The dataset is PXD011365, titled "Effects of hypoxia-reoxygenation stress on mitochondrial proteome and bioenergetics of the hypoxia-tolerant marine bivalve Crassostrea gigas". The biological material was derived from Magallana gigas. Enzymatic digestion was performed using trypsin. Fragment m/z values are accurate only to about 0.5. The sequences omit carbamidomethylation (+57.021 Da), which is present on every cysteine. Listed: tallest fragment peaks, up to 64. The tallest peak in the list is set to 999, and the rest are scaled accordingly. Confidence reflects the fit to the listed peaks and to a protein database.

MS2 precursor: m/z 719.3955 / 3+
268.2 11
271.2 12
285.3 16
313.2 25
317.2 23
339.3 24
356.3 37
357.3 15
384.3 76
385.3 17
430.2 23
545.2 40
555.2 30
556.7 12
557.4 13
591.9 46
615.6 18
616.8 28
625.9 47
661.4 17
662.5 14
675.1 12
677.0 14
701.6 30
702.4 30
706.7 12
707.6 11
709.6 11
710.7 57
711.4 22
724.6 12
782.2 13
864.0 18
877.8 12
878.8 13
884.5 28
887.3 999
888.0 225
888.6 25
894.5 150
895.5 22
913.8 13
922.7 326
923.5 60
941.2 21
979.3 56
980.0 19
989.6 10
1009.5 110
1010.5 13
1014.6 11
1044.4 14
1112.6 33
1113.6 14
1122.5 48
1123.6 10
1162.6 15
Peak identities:
| m/z | ion |
|---|---|
| 430.2 | y(4) |
| 1112.6 | y(11) |
| 887.3 | y(17)^2+ |
| 591.9 | y(17)^3+ |
| 922.7 | y(18)^2+ |
| 979.3 | y(19)^2+ |
| 313.2 | b(4) |
| 384.3 | b(5) |
| 941.2 | b(20)^2+ |
| 385.3 | b(5) isotope |
| 1113.6 | y(11) isotope |
Best candidate: AGALAPLDVHVPAQATTLGPEK
Estimated probability: 99%
Other possibilities: nothing close
Modified residues: none | Molecular formula: C96H158N26O30 | Calculated mass: 2155.1637 Da | Error: +0.4 ppm | Explained intensity: 54% | Bond coverage: 6 of 21 | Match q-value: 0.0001 | Observed mass: 2155.165 Da